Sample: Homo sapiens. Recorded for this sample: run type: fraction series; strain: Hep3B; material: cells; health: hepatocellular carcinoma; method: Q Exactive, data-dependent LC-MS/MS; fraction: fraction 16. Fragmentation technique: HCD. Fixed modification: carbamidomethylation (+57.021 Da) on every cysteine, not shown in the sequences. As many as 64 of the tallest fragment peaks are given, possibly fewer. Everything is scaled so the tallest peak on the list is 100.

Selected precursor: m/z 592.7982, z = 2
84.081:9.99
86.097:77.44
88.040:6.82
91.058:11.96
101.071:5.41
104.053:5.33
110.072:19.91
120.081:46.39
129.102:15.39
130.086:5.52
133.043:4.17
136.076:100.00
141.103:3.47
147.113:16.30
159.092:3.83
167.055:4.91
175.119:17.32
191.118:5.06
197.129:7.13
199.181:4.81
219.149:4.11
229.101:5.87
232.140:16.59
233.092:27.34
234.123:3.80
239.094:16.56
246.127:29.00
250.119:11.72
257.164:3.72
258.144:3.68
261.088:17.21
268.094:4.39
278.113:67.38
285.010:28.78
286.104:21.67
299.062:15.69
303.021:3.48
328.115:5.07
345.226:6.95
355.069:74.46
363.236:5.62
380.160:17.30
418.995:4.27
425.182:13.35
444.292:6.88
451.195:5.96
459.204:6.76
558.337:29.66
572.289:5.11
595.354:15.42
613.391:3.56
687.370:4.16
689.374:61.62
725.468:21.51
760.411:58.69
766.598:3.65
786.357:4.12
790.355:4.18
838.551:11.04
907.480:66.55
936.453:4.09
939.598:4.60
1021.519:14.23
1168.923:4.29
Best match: YNFAMNVLGR, probability 0.99
Mods: none; Elemental formula: C53H81N15O14S; Calculated monoisotopic mass: 1183.5808 Da; Share of listed intensity explained: 55%; Organism: Homo sapiens; Order not shown by the fragments: none
Assigned peaks:
175.119  y(1)
232.140  y(2)
345.226  y(3)
444.292  y(4)
558.337  y(5)
689.374  y(6)
760.411  y(7)
907.480  y(8)
1021.519  y(9)
278.113  b(2)
425.182  b(3)
261.088  b(2)-NH3
250.119  a(2)
86.097  immonium L/I
104.053  immonium M
120.081  immonium F
136.076  immonium Y